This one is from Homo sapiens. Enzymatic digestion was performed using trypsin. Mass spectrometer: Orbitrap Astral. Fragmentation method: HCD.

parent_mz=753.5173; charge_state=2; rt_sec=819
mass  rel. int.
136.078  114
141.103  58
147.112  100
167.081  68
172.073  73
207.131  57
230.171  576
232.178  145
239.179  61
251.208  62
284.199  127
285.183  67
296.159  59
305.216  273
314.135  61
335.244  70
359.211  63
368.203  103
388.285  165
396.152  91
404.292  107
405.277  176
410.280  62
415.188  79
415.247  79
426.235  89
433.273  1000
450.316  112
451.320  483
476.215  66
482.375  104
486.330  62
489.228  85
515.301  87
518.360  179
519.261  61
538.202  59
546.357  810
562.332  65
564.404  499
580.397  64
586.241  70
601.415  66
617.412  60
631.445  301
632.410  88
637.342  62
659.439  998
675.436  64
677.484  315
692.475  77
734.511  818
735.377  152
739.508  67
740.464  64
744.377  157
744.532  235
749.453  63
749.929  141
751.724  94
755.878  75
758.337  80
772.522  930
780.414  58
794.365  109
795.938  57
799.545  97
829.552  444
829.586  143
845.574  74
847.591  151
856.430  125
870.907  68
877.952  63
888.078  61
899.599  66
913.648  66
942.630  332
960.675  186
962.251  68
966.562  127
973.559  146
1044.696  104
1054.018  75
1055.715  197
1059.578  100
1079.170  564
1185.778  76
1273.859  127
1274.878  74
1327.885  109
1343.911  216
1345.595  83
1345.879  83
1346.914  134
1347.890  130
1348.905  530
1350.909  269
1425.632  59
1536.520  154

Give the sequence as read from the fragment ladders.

The precursor has m/z 753.5173 and charge 2+, which gives a neutral mass of 1505.020 Da.

Starting from water plus a proton (19.018), the y series reads from the C-terminus:
y1 451.320: +432.302 = K(+304.21)
y2 564.404: +113.084 = L/I
y3 677.484: +113.080 = L/I
y4 734.511: +57.027 = G
y5 847.591: +113.080 = L/I
y6 960.675: +113.084 = L/I
What is left from the last y ion to MH+: 545.35 = a gap that fits L/I + Q, after taking off the terminal +304.21 (order open)

b ions: N-terminus first, starting mass one proton (1.007):
b1 433.273: +432.266 = Q with the terminal +304.21
b2 546.357: +113.084 = L/I
b3 659.439: +113.082 = L/I
b4 772.522: +113.083 = L/I
b5 829.552: +57.030 = G
b6 942.630: +113.078 = L/I
b7 1055.715: +113.085 = L/I
Step from the final b ion to the whole peptide (MH+ - H2O): 432.30 = K(+304.21)

So the match is [TMTpro]-QLLIGLLK[TMTpro], and its mass works out to 1505.020 Da. The mass differences alone cannot distinguish L from I.

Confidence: 99%
Marked peaks:
* 284.20 = internal LIG
* 305.22 = whole tag
* 405.28 = a1
* 433.27 = b1
* 451.32 = y1
* 518.36 = a2
* 546.36 = b2
* 564.40 = y2
* 631.45 = a3
* 659.44 = b3
* 677.48 = y3
* 734.51 = y4
* 744.53 = a4
* 772.52 = b4
* 829.55 = b5
* 847.59 = y5
* 942.63 = b6
* 960.68 = y6
* 1055.72 = b7